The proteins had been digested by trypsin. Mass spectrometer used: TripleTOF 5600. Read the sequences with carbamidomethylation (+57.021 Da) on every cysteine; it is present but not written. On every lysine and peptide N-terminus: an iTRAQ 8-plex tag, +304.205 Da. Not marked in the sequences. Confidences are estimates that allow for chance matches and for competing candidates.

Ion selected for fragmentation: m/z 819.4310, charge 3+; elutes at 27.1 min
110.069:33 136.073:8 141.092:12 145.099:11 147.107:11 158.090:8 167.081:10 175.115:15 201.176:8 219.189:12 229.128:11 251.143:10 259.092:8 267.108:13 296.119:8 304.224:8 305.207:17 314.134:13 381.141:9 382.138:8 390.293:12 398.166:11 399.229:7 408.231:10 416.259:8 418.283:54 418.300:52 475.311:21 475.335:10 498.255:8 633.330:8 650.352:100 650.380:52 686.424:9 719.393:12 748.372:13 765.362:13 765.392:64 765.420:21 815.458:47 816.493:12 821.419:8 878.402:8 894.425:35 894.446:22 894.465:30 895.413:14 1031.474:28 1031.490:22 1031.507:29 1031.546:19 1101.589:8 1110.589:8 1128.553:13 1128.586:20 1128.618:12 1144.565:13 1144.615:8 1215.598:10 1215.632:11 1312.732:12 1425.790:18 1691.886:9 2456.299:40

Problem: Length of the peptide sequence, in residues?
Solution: Residues: 20.

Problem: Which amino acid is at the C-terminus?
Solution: Residue: arginine (R).

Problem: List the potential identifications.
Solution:
* IGPNEPSELAIHEN[Deamidated]AYGLAR, 0.99

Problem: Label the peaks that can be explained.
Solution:
- y6, 650.352
- y7, 765.392
- b1, 418.300
- b5, 815.458
- y8, 894.425
- immonium H, 110.069
- y9, 1031.490
- b2, 475.311
- b8, 1128.586
- b11, 1425.790
- internal EPS, 314.134
- y7-NH3, 748.372
- internal HE, 267.108
- y10, 1144.565
- internal GPNE, 398.166
- y2-NH3, 229.128
- y11, 1215.598
- b13, 1691.886
- b4, 686.424
- internal HEN[Deamidated], 382.138
- y15^2, 821.419
- b8-H2O, 1110.589
- y1-NH3, 158.090
- y6-NH3, 633.330
- y4, 416.259
- immonium Y, 136.073
- internal PSELA, 498.255
- y4-NH3, 399.229

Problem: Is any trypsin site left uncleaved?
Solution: No missed sites.

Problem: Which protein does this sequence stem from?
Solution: Fructose-bisphosphate aldolase (Ahy_B06g083092, A0A444YP93), residues 149 to 168 (not unique: other genes encoding it, 1).

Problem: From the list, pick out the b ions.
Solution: b1, b2, b4, b5, b8, b11 and b13.